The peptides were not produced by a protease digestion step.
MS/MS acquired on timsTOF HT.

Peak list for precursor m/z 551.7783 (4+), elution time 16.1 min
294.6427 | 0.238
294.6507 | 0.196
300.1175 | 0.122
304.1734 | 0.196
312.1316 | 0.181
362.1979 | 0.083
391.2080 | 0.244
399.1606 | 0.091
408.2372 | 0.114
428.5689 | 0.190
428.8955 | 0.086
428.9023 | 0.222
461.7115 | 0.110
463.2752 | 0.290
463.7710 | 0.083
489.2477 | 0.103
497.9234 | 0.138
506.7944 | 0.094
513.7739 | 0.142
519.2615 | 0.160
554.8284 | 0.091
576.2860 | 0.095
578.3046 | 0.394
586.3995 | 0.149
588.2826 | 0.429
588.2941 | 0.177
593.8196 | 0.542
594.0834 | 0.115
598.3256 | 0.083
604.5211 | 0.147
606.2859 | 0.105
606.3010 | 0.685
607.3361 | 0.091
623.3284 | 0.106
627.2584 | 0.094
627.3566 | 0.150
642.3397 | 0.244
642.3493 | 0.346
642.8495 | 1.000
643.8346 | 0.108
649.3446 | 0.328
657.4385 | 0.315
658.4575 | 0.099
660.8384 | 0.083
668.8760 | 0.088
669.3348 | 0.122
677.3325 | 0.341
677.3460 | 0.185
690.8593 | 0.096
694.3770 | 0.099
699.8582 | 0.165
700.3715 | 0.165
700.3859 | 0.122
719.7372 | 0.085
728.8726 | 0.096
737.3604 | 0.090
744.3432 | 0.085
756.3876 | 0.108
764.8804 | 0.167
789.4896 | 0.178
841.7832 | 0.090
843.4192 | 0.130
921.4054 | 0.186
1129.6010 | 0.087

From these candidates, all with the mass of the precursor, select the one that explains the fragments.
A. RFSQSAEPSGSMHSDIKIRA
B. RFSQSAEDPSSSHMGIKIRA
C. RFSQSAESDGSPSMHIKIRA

Select B (RFSQSAEDPSSSHMGIKIRA). Count the b and y ions that match: 7 for A, 14 for B and 7 for C.

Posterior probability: 0.99
Identified fragments: 294.6507 [b5-H2O(2+)], 300.1175 [internal DPS], 304.1734 [b2], 312.1316 [internal SSH], 391.2080 [b3], 399.1606 [internal SSSH], 428.5689 [y12(3+)], 428.9023 [y12(3+)+i], 463.2752 [y8(2+)], 506.7944 [y9(2+)], 519.2615 [b4], 578.3046 [a5], 588.2941 [b5-H2O], 593.8196 [y11(2+)], 606.3010 [b5], 627.2584 [internal PSSSHM], 642.3493 [y12(2+)], 649.3446 [a6], 657.4385 [y6], 677.3325 [b6], 690.8593 [y13-H2O(2+)], 699.8582 [y13(2+)], 843.4192 [y16(2+)], 921.4054 [b8]